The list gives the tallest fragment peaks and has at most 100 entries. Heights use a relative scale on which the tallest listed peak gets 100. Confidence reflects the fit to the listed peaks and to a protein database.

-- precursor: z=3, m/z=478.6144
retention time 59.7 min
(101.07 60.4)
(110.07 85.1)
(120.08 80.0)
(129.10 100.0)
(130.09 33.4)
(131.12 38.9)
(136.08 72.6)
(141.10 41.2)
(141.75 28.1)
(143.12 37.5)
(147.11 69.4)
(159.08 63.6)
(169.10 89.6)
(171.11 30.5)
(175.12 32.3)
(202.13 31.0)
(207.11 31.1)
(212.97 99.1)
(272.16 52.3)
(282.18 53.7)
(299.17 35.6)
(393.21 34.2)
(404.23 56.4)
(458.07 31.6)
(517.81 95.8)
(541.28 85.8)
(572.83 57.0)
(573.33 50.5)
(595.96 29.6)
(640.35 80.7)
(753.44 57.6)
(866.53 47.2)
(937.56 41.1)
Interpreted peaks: 147.11 [y1], 404.23 [y3], 541.28 [y4], 640.35 [y5], 753.44 [y6], 866.53 [y7], 937.56 [y8], 517.81 [y9 2+], 159.08 [b2], 272.16 [b3], 129.10 [y1-H2O], 130.09 [y1-NH3], 573.33 [y10-NH3 2+], 141.10 [int PA-CO], 143.12 [int GL-CO], 169.10 [int PA], 171.11 [int GL], 282.18 [int PAL], 299.17 [int GLQ], 101.07 [immonium Q], 110.07 [immonium H]
Proposed sequence: TGLQPALLVHWAK, 99%
Theoretical neutral mass: 1432.8191 Da
Share of listed intensity explained: 69%
Bond coverage: 10 of 12
Protein: E3 SUMO-protein ligase RanBP2 (RANBP2, A0A3Q1LLS4)
Residues: 650-662
Protein's organism: Bos taurus
Precursor neutral mass: 1432.821 Da

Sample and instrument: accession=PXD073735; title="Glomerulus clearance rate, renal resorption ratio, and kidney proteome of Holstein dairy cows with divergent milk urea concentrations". Source organism: Bos taurus. Protease used: trypsin. What were the spectra measured on? Q Exactive HF.